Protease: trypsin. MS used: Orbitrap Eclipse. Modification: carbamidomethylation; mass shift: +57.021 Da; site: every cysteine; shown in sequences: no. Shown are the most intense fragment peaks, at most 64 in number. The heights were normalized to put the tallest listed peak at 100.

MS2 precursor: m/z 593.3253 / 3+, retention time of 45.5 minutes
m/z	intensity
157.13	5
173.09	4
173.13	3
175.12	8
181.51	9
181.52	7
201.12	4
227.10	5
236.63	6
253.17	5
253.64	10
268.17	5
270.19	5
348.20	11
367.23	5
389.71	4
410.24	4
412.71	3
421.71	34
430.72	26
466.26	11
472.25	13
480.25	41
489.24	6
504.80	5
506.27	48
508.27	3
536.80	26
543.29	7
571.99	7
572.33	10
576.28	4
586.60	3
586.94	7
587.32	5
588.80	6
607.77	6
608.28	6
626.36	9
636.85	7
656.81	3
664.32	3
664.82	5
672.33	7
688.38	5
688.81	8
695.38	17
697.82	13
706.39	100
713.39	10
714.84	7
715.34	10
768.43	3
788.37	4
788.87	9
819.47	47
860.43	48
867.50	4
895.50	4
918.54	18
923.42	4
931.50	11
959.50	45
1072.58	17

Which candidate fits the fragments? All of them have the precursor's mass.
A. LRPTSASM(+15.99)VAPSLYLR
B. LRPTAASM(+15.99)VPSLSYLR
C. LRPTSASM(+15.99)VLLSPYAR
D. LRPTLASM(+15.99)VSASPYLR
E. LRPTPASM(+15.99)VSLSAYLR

C.

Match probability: 0.99
Fragment assignments: 173.13 int(LS-CO) | 175.12 y1 | 201.12 int(LS) | 253.17 b2-NH3 | 253.64 y4^2 | 270.19 b2 | 348.20 b7-H2O^2 | 410.24 y7^2 | 421.71 b8-H2O^2 | 430.72 b8^2 | 480.25 b9^2 | 489.24 y4-NH3 | 506.27 y4 | 536.80 b10^2 | 571.99 precursor-CH4SO^3 | 572.33 precursor-CH4SO^3 13C | 576.28 y5-NH3 | 587.32 precursor-H2O^3 | 626.36 b6 | 636.85 b12^2 | 688.38 y6-H2O | 695.38 b7-H2O | 706.39 y6 | 713.39 b7 | 819.47 y7 | 860.43 b8 | 895.50 b9-CH4SO | 918.54 y8 | 931.50 a9 | 959.50 b9 | 1072.58 b10